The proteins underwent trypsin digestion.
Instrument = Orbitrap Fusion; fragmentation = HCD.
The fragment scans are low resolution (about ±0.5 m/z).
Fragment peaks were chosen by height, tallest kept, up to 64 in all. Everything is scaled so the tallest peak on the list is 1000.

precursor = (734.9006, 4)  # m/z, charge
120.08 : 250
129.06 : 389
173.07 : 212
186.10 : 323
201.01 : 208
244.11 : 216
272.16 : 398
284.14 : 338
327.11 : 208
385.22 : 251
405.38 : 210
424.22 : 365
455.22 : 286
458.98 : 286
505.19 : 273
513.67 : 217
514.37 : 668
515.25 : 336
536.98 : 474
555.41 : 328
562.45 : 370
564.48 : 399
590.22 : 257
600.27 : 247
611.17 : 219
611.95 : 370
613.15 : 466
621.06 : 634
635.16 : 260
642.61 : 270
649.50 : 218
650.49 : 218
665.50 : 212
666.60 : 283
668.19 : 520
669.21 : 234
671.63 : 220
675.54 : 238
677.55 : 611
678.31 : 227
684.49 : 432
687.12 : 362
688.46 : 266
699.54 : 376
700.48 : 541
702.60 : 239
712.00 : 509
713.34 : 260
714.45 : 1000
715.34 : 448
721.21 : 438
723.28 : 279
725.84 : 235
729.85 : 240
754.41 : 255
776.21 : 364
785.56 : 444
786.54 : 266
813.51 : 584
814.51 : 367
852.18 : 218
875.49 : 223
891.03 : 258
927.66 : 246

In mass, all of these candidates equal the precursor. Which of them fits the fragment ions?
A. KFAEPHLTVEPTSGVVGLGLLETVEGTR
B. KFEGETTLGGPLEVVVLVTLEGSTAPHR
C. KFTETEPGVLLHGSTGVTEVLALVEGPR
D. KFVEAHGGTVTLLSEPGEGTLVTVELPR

Candidate D: KFVEAHGGTVTLLSEPGEGTLVTVELPR.

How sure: 99%
Fragment assignments: y6 (714.45) | y4 (514.37) | b12^2 (621.06) | b13^2 (677.55) | y7 (813.51) | y6 M+1 (715.34) | b15^2 (785.56) | b14^2 (721.21) | y13^2 (684.49) | b11^2 (564.48) | y2 (272.16) | y7 M+1 (814.51) | y3 (385.22) | imm. F (120.08)